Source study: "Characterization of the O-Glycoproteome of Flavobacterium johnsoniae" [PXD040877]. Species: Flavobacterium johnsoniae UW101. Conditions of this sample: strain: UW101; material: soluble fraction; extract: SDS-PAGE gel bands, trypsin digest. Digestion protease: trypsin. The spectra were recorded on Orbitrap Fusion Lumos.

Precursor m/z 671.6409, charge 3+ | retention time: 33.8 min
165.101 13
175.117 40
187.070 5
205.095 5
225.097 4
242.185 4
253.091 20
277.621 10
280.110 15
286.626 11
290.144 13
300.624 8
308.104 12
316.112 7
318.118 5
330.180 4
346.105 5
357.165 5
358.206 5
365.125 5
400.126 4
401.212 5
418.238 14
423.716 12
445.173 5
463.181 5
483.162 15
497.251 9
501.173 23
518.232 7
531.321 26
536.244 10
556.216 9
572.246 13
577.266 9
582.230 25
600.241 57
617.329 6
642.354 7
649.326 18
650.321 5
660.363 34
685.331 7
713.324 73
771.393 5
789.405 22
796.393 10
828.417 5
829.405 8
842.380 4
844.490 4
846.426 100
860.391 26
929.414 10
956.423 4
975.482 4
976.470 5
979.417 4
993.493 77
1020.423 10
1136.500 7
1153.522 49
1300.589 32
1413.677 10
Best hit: HDM(+15.99)TVIFC(+57.02)FGEELKDR, 99%
Modifications: oxidation on M3 and carbamidomethylation on C8
Formula: C87H133N23O28S2
Monoisotopic mass: 2011.9132 Da
Precursor mass error: -6.1 ppm
Intensity explained: 90%
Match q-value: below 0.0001
Protein: Triosephosphate isomerase (tpiA, A5FE44)
Residues: 119-134
Taxon: Flavobacterium johnsoniae
Observed mass: 2011.901 Da
Order not fixed by the main ion series: H1-D2
Assignments: 175.117 y(1), 290.144 y(2), 418.238 y(3), 531.321 y(4), 660.363 y(5), 789.405 y(6), 846.426 y(7), 423.716 y(7)++, 993.493 y(8), 497.251 y(8)++, 1153.522 y(9), 577.266 y(9)++, 1300.589 y(10), 1413.677 y(11), 253.091 b(2), 400.126 b(3), 501.173 b(4), 600.241 b(5), 300.624 b(5)++, 713.324 b(6), 357.165 b(6)++, 860.391 b(7), 1020.423 b(8), 401.212 y(3)-NH3, 642.354 y(5)-H2O, 771.393 y(6)-H2O, 828.417 y(7)-H2O, 829.405 y(7)-NH3, 975.482 y(8)-H2O, 976.470 y(8)-NH3, 1136.500 y(9)-NH3, 929.414 y(15)-H2O++, 483.162 b(4)-H2O, 536.244 b(5)-CH4SO, 582.230 b(5)-H2O, 649.326 b(6)-CH4SO, 796.393 b(7)-CH4SO, 842.380 b(7)-H2O, 956.423 b(8)-CH4SO, 225.097 a(2), 572.246 a(5), 685.331 a(6), 187.070 internal-GE, 205.095 internal-FG, 242.185 internal-LK, 280.110 internal-FC(+57.02)-CO, 308.104 internal-FC(+57.02), 316.112 internal-GEE, 365.125 internal-C(+57.02)FG, 463.181 internal-DM(+15.99)TV